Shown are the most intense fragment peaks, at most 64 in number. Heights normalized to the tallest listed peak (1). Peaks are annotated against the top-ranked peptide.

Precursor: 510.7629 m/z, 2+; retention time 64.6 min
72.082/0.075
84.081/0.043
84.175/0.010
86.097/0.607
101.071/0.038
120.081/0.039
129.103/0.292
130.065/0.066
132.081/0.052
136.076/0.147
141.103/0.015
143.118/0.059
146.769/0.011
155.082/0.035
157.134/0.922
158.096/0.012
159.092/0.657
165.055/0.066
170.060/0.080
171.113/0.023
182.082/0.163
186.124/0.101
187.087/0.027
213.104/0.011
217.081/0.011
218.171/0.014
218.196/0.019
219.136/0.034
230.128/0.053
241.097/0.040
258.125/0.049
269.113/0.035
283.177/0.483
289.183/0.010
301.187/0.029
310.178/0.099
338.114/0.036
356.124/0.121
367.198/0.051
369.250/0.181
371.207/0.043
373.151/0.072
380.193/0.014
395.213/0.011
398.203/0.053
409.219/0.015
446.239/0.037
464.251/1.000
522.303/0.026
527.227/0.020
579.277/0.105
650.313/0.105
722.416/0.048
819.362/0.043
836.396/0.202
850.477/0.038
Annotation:
K-NH3 immonium 84.08
L/I immonium 86.10
Y immonium 136.08
int PG 155.08
a2 157.13
W immonium 159.09
y1 182.08
int GK 186.12
int WA-CO 230.13
int WA 258.13
int PGK 283.18
y2 310.18
y3 367.20
b3 371.21
int WAD 373.15
int DPGK 398.20
y4-H2O 446.24
y4 464.25
y5 579.28
y6 650.31
y7-NH3 819.36
y7 836.40
Match: AIWADPGKY (prob. 0.99)
Calculated monoisotopic mass: 1019.5076 Da
Mass error: +3.5 ppm
Explained intensity: 76%
Protein: H(+)/Cl(-) exchange transporter 7 (CLCN7, P51798)
Protein positions: 539-547
Taxon: Homo sapiens
Precursor neutral mass: 1019.511 Da

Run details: organism=Homo sapiens. The sample: extract: MHC class I immunoprecipitated peptides. No protease digestion was performed before the peptides were measured. Analysis was carried out on orbitrap.